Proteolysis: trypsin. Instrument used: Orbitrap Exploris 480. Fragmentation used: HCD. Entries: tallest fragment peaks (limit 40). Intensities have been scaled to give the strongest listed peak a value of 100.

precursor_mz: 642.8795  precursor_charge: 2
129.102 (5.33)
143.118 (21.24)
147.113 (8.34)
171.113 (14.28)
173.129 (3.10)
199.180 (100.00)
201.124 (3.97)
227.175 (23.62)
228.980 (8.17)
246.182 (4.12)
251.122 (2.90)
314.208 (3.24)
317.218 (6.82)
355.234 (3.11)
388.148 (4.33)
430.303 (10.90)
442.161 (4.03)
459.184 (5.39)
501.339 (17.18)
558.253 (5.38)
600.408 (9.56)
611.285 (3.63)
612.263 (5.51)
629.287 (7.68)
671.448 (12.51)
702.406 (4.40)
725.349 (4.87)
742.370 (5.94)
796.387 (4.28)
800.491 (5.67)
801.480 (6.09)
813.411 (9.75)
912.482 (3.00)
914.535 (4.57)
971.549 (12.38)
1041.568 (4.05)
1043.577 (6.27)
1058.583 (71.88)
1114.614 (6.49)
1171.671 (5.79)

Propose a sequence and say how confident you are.
IISGNEAVALAVK
Estimated confidence: 0.99

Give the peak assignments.
129.102 y1-H2O, 143.118 internal AV-CO, 147.113 y1, 171.113 internal AV, 173.129 internal IS-CO, 199.180 a2, 201.124 internal IS, 227.175 b2, 246.182 y2, 314.208 b3, 317.218 y3, 355.234 internal AVAL, 388.148 internal SGNE, 430.303 y4, 501.339 y5, 600.408 y6, 671.448 y7, 800.491 y8, 914.535 y9, 971.549 y10, 1041.568 y11-NH3, 1058.583 y11, 1171.671 y12

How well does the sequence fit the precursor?
-0.4 ppm, based on a calculated m/z of 642.8797.

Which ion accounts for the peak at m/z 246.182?
You are looking at y2 at m/z 246.182, which corresponds to the last 2 residues (VK), charge 1+.